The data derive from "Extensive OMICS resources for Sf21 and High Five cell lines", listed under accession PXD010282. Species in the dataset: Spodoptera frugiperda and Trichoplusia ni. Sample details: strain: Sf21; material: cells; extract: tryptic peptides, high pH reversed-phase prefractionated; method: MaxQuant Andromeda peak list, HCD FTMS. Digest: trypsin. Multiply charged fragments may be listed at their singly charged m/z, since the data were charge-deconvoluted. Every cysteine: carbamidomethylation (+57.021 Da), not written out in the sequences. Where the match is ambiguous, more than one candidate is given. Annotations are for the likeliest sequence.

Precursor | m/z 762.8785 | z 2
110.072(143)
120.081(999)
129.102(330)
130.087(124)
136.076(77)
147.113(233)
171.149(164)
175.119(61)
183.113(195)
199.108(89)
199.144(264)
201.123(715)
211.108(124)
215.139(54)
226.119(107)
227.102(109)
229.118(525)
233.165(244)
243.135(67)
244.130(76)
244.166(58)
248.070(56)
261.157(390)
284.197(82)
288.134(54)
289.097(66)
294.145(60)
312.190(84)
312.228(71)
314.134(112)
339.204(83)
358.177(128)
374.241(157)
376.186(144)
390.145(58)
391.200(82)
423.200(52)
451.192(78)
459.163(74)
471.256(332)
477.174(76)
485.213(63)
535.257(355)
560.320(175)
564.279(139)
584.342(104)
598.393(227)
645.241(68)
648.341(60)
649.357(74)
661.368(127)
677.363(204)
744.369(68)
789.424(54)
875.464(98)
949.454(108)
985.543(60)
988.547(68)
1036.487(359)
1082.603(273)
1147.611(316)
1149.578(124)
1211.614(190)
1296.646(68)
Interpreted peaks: 120.081 imm(F); 129.102 y1-H2O; 130.087 y1-NH3; 147.113 y1; 201.123 a2; 211.108 b2-H2O; 229.118 b2; 244.130 y2-NH3; 248.070 int SC; 261.157 y2; 288.134 int TW; 289.097 int CQ; 358.177 b3-H2O; 374.241 y3; 376.186 b3; 390.145 int CQT; 471.256 b4-H2O; 477.174 int SCQT; 560.320 y4; 661.368 y5; 789.424 y6; 949.454 y7; 1036.487 y8; 1149.578 y9; 1296.646 y10
Call: EVFLSCQTWLNK, probability 0.99
PTMs: only the fixed ones | Theoretical neutral mass: 1523.7443 Da | Precursor mass error: -1.2 ppm | Bonds covered: 10 of 11 | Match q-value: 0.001